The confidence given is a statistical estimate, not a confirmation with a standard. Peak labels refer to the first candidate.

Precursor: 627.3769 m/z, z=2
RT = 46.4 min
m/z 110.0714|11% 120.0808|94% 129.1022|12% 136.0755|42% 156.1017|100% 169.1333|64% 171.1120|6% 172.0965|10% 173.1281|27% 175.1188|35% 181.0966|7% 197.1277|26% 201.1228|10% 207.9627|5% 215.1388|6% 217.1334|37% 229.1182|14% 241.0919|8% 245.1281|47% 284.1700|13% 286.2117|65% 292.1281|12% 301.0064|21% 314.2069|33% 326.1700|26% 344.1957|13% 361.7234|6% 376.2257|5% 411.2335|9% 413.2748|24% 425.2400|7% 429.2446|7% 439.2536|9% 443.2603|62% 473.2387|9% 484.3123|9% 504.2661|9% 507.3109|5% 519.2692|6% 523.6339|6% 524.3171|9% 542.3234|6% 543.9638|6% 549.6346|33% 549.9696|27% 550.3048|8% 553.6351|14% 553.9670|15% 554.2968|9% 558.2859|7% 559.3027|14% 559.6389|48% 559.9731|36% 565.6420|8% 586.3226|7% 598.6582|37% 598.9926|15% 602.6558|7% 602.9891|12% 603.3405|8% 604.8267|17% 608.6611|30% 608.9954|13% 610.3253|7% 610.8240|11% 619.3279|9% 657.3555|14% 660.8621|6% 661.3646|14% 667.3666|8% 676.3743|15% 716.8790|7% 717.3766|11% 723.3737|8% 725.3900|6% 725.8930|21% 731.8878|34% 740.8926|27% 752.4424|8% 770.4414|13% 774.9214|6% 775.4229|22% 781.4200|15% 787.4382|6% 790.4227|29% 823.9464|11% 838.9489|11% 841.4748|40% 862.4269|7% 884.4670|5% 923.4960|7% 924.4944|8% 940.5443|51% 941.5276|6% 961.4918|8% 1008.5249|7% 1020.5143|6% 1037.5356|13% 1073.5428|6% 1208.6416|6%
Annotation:
129.1022: y1-H2O
173.1281: a1
286.2117: a2
314.2069: b2
413.2748: b3
443.2603: y4
484.3123: b4
558.2859: y5
657.3555: y6
770.4414: y7
841.4748: y8
940.5443: y9
Likeliest peptide: K(lac)LVALVDPAQK
Chance of being right: 90%
Modified residues: lactylation on K1
Elemental formula: C57H100N14O17
Precursor mass error: +0.1 ppm
Explained intensity: 20%
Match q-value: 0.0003
Order taken from the database: K1-L2, P8-K11

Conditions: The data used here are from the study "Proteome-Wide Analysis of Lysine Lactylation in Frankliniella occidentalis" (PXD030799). The sample was prepared from Frankliniella sp. BIOUG14947-G11. Sample conditions: material: whole insect; extract: anti-lactyllysine immunoaffinity enrichment. The protease used was trypsin. Measured on Q Exactive HF (HCD).